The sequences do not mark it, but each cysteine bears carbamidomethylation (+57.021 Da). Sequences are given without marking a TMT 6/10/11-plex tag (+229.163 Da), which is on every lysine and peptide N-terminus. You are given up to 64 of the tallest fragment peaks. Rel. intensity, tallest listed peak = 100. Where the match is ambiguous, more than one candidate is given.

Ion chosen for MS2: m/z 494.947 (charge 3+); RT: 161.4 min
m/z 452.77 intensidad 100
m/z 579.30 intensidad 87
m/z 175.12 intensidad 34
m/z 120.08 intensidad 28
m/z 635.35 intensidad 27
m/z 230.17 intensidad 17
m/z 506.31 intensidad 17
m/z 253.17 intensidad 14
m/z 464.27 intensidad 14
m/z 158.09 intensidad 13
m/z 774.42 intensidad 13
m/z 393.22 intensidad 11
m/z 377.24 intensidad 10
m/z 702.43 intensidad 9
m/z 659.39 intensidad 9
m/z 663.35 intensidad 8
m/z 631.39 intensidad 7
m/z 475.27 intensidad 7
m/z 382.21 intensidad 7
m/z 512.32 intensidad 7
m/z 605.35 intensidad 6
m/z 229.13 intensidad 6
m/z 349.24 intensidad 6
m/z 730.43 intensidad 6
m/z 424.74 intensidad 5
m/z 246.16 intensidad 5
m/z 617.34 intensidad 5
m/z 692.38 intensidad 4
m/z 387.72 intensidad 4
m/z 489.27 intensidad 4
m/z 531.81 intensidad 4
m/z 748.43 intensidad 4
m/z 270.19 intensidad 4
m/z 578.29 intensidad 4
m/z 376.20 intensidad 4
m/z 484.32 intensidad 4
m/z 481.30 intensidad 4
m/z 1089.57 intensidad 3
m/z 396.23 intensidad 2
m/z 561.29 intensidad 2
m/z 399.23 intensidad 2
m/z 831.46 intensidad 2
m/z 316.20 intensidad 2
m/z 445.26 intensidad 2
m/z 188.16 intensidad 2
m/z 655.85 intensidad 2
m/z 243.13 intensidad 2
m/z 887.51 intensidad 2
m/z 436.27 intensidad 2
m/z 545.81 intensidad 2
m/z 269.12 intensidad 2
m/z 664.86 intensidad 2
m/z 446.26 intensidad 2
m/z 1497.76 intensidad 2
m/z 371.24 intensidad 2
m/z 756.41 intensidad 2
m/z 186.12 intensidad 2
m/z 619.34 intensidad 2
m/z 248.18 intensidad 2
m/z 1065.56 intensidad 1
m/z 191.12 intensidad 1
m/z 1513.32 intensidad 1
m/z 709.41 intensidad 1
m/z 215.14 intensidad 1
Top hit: FSDLRELFAR (prob. 99%)
Calculated mass: 1481.8194 Da
Explained intensity: 79%
Bond coverage: 9 of 9
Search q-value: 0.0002
Neutral mass: 1481.819 Da
Residues whose order the peaks leave open: none
Matched peaks: {"452.77": "y7²⁺", "579.30": "b3", "175.12": "y1", "120.08": "immonium F", "635.35": "y5", "230.17": "whole tag", "506.31": "y4", "464.27": "b2", "158.09": "y1-NH3", "774.42": "y6-NH3", "393.22": "y3", "377.24": "b1", "512.32": "int LREL", "229.13": "y2-NH3", "349.24": "a1", "424.74": "b5²⁺", "246.16": "y2", "617.34": "y5-H2O", "692.38": "b4", "387.72": "y6-NH3²⁺", "489.27": "b6²⁺", "270.19": "int LR", "376.20": "y3-NH3", "1089.57": "y9-NH3", "396.23": "y6²⁺", "561.29": "b3-H2O", "399.23": "int LRE", "831.46": "b5-NH3", "243.13": "int EL", "887.51": "y7-NH3", "436.27": "a2", "545.81": "b7²⁺", "446.26": "b2-H2O", "619.34": "b8²⁺", "215.14": "int EL-CO"}

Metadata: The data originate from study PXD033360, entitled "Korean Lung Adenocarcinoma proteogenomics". The sample comes from Homo sapiens. Enzyme used for proteolysis: trypsin. The instrument was Q Exactive, and the fragmentation method was HCD.